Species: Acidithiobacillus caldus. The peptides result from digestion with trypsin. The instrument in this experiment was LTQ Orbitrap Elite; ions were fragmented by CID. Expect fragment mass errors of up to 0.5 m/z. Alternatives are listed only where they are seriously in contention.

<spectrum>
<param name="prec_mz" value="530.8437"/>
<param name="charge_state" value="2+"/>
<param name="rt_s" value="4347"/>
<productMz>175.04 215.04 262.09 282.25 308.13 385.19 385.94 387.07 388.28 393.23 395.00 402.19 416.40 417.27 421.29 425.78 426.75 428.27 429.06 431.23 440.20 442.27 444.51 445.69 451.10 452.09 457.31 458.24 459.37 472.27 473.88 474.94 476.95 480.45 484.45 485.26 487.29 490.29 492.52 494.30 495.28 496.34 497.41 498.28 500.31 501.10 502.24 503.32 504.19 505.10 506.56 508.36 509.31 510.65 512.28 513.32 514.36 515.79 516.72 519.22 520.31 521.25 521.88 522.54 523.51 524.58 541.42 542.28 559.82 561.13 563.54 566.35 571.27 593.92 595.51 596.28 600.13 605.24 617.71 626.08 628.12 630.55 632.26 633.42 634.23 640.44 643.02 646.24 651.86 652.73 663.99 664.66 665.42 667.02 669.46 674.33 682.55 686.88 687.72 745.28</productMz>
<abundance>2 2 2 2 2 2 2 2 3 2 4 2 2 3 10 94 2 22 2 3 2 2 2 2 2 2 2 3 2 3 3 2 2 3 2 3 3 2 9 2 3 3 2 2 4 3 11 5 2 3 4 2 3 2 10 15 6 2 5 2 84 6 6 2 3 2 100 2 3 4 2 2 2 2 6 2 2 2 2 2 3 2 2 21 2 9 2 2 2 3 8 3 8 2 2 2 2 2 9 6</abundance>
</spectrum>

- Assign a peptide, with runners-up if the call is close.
  [-17.0265]-QVPLVIPLAK [firm]

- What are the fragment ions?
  {"308.13": "b3+", "421.29": "b4+", "425.78": "y8++", "428.27": "y4+", "502.24": "b5-H2O+", "520.31": "b5+", "521.25": "b5+ iso1", "541.42": "y5+", "542.28": "y5+ iso1", "633.42": "b6+", "634.23": "b6+ iso1", "640.44": "y6+"}

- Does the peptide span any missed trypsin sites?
  None.